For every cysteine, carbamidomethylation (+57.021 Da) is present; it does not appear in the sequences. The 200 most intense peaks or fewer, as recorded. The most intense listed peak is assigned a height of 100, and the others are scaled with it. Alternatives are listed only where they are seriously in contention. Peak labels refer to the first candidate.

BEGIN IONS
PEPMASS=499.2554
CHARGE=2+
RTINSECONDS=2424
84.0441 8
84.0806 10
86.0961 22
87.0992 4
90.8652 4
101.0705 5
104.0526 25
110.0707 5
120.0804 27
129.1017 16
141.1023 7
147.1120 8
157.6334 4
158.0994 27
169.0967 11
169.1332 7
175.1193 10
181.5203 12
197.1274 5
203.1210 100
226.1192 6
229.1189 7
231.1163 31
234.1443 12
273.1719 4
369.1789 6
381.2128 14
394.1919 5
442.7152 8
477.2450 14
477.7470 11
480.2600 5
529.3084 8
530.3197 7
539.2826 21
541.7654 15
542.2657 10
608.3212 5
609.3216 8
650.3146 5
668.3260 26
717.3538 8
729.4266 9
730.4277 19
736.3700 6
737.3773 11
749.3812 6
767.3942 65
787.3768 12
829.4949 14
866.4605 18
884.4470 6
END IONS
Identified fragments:
- 203.1210: a2+
- 767.3942: y7+
- 231.1163: b2+
- 120.0804: F immonium
- 668.3260: y6+
- 104.0526: M immonium
- 539.2826: y5+
- 866.4605: y8+
- 129.1017: y1-H2O+
- 381.2128: y3+
- 234.1443: y2+
- 84.0806: K-NH3 immonium
- 84.0441: E-H2O immonium
- 147.1120: y1+
- 229.1189: internal VE
- 749.3812: y7-H2O+
- 650.3146: y6-H2O+
ID: MVVESAFSK (very high, 99%)
Precursor mass error: +1.2 ppm; Bonds covered: 7 of 8; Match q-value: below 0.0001; Organism: Toxoplasma gondii; Order not fixed by the main ion series: S5-A6

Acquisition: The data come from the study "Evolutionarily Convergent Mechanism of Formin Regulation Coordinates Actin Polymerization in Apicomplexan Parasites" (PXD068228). The sample was obtained from Toxoplasma gondii ME49. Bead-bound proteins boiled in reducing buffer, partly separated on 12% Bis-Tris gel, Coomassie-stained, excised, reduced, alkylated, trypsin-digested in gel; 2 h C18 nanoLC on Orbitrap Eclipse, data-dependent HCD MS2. Recorded for this sample: strain: ME49; extract: in-gel tryptic digest. Proteins were digested with trypsin. Instrument used: Orbitrap Eclipse.